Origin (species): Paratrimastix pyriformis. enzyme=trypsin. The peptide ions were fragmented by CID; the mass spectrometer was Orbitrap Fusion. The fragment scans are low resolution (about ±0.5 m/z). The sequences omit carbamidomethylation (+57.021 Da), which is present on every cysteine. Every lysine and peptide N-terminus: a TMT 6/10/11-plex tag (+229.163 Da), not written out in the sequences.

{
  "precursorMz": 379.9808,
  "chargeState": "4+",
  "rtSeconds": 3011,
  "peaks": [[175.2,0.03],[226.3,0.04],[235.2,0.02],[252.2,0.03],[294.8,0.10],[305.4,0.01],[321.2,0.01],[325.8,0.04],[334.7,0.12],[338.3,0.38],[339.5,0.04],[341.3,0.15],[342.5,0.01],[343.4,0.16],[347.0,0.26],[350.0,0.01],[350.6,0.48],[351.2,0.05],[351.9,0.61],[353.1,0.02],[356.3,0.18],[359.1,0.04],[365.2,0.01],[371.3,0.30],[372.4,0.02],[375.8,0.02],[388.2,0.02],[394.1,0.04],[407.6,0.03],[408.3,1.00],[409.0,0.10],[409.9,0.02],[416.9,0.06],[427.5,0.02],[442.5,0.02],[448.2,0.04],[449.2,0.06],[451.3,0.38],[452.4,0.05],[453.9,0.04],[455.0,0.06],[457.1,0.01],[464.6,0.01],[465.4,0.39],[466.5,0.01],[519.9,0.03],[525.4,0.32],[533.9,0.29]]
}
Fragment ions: y_1 +R (175.2) | y_2 +Y (338.3) | y_3 +L (451.3) | y_4²⁺ +H (294.8) | y_5²⁺ +N (351.9) | b_3²⁺ +KLD (408.3) | b_4²⁺ +N (465.4) | b_5²⁺ +H (533.9) | b_5³⁺ (356.3) | y_3 13C (452.4)
First choice: KLDNHLYR (firm)
Mods: only the fixed ones; Molecular formula: C63[13C]8H115N17[15N]2O17; Share of listed intensity explained: 55%; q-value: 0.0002; From protein: Ribosomal protein L19 (PAPYR_10548, A0ABQ8U7J0); Neutral mass: 1515.894 Da